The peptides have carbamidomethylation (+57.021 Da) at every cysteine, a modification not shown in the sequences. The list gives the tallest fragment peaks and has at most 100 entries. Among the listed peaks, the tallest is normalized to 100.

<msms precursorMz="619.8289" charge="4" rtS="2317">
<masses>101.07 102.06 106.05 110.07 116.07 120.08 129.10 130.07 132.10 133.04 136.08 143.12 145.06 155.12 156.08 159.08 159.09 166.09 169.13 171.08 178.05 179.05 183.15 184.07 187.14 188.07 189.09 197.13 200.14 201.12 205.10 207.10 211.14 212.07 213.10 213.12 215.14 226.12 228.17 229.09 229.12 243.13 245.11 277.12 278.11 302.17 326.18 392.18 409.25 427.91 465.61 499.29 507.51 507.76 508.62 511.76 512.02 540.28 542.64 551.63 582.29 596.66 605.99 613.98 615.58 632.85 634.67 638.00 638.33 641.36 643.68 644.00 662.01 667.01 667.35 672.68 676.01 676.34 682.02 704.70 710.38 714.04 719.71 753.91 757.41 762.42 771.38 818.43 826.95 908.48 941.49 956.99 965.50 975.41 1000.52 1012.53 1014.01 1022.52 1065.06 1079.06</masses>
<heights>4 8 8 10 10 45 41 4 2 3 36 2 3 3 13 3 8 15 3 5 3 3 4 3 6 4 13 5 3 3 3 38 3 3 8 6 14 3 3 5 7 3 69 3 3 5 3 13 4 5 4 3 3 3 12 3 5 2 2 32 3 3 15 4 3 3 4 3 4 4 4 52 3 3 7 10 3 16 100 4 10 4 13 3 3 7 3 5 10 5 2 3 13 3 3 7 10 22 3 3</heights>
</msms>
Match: KRNRERLAEQLEEYNNLLTS - 0.99
Elemental formula: C104H174N34O36; Calculated monoisotopic mass: 2475.2830 Da; Mass error: +1.4 ppm; Intensity explained: 52%; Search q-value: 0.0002; Order not fixed by the main ion series: K1-Q10
Assignments: imm Q at 101.07, imm E at 102.06, y1 at 106.05, imm Y at 136.08, internal LT-CO at 187.14, y2-H2O at 189.09, internal LT-H2O at 197.13, y2 at 207.10, internal LT at 215.14, internal NN at 229.09, internal LE at 243.13, internal YN at 278.11, y3-H2O at 302.17, b10 3+ at 427.91, b11 3+ at 465.61, b12 3+ at 508.62, b13 3+ at 551.63, b14 3+ at 605.99, precursor-NH3 4+ at 615.58, b10-NH3 2+ at 632.85, b10 2+ at 641.36, b15 3+ at 644.00, b16 3+ at 682.02, b17 3+ at 719.71, b12-NH3 2+ at 753.91, b18 3+ at 757.41, b12 2+ at 762.42, b13-NH3 2+ at 818.43, b13 2+ at 826.95, b14 2+ at 908.48, b15-NH3 2+ at 956.99, b15 2+ at 965.50, b16-NH3 2+ at 1014.01, b16 2+ at 1022.52, b17 2+ at 1079.06

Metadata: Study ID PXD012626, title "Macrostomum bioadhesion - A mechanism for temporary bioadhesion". The sample was taken from Macrostomum lignano. Recorded for this sample: strain: DV1; material: tail tissue; extract: deglycosylated. Proteolysis was carried out with Lys-N. Instrument = Q Exactive; fragmentation = HCD.